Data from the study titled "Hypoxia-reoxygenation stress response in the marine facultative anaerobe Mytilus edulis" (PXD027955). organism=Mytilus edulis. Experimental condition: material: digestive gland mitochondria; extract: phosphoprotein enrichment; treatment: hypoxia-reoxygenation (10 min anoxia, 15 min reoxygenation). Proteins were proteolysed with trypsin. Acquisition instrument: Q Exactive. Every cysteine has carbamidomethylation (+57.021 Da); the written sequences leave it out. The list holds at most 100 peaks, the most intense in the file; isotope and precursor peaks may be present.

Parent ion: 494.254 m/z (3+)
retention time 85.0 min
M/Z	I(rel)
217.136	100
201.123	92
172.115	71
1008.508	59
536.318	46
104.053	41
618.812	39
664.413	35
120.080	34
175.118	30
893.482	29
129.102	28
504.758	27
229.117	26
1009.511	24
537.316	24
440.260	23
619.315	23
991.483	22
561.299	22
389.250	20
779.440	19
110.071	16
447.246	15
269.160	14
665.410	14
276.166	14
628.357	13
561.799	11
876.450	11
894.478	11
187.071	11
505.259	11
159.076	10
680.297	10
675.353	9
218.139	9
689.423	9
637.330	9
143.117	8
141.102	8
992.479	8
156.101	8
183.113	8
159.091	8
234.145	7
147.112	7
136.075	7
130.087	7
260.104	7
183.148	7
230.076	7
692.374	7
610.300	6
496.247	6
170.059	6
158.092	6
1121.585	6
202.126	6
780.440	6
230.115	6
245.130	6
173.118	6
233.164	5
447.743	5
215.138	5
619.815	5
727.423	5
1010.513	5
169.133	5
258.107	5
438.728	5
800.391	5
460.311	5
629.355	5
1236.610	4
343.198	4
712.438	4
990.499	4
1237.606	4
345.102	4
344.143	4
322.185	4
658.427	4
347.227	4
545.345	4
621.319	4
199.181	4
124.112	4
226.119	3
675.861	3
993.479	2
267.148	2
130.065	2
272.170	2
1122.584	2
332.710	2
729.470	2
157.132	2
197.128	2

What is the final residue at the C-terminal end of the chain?
Arginine (R).

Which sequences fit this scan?
MIDIDNDKFLTR 0.99

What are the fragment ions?
217.136 is a2+, 201.123 is internal-ID-CO, 1008.508 is y8+, 536.318 is y4+, 104.053 is imm(M), 618.812 is y10++, 664.413 is y5+, 120.080 is imm(F), 175.118 is y1+, 893.482 is y7+, 504.758 is y8++, 229.117 is internal-ID, 1009.511 is y8+ 13C, 537.316 is y4+ 13C, 619.315 is y10++ 13C, 991.483 is y8-NH3+, 561.299 is y9++, 389.250 is y3+, 779.440 is y6+, 447.246 is y7++, 665.410 is y5+ 13C, 276.166 is y2+, 561.799 is y9++ 13C, 876.450 is y7-NH3+, 894.478 is y7+ 13C, 505.259 is y8++ 13C, 675.353 is y11++, 218.139 is a2+ 13C, 992.479 is y8-NH3+ 13C, 230.076 is internal-DN, 610.300 is y10-NH3++, 496.247 is y8-NH3++, 158.092 is y1-NH3+, 1121.585 is y9+, 202.126 is internal-ID-CO 13C, 780.440 is y6+ 13C, 245.130 is b2+, 447.743 is y7++ 13C, 215.138 is internal-LT, 619.815 is y10++ 13C2, 1010.513 is y8+ 13C2, 438.728 is y7-NH3++, 1236.610 is y10+, 990.499 is y8-H2O+, 1237.606 is y10+ 13C, 345.102 is internal-DND, 344.143 is internal-DID, 993.479 is y8-NH3+ 13C2, 1122.584 is y9+ 13C, 332.710 is y5++, 197.128 is internal-LT-H2O

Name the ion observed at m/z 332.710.
The peak at m/z 332.710 is assigned to y5++, which represents the last 5 residues (KFLTR), charge 2+.